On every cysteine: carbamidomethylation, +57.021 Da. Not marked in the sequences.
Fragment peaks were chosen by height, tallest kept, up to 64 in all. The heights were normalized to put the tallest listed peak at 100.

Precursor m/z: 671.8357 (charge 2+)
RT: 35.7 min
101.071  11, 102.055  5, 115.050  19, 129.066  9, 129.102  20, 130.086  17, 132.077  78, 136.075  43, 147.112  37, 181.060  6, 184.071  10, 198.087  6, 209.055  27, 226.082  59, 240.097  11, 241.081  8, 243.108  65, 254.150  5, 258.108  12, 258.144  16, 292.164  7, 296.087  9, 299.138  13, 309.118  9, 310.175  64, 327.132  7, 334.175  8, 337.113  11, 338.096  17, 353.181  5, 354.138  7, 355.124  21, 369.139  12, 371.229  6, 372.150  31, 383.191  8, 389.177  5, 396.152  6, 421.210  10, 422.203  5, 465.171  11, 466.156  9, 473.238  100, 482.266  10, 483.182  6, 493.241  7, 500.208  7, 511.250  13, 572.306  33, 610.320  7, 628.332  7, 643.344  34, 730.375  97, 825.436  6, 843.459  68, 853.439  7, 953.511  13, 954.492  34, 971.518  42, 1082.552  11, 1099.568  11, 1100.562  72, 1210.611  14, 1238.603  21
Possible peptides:
* NQEQLSAVYYK (confidence 99%)
PTMs: none | Calculated mass: 1341.6565 Da | Error: +0.3 ppm | Bonds covered: 9 of 10 | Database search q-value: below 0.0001 | From protein: Nebulette (Nebl, Q3UU58) | Position in protein: 82-92 | Species: Mus musculus | Observed mass: 1341.657 Da | Residues whose order the peaks leave open: N1-Q2
Peak assignments: 473.238 y3, 730.375 y6, 1100.562 y9, 843.459 y7, 243.108 b2, 310.175 y2, 226.082 b2-NH3, 136.075 imm Y, 971.518 y8, 147.112 y1, 954.492 y8-NH3, 643.344 y5, 572.306 y4, 372.150 b3, 355.124 b3-NH3, 129.102 y1-H2O, 130.086 y1-NH3, 258.144 int(SAV), 1210.611 y10-H2O, 299.138 int(YY-CO), 953.511 y8-H2O, 258.108 int(QE), 101.071 imm Q, 1082.552 y9-H2O, 240.097 int(QE-H2O), 421.210 int(SAVY), 334.175 int(AVY), 292.164 y2-H2O, 327.132 int(YY), 354.138 b3-H2O, 500.208 b4, 483.182 b4-NH3, 371.229 int(LSAV), 102.055 imm E

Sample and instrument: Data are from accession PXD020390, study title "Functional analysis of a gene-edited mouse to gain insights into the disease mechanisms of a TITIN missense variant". Biological source: Mus musculus. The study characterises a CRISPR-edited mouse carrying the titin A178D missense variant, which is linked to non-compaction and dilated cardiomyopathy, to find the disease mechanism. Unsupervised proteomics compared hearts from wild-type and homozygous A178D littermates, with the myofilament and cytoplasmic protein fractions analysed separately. Sample details: material: heart. The enzyme used for digestion was trypsin. These spectra were measured on Q Exactive.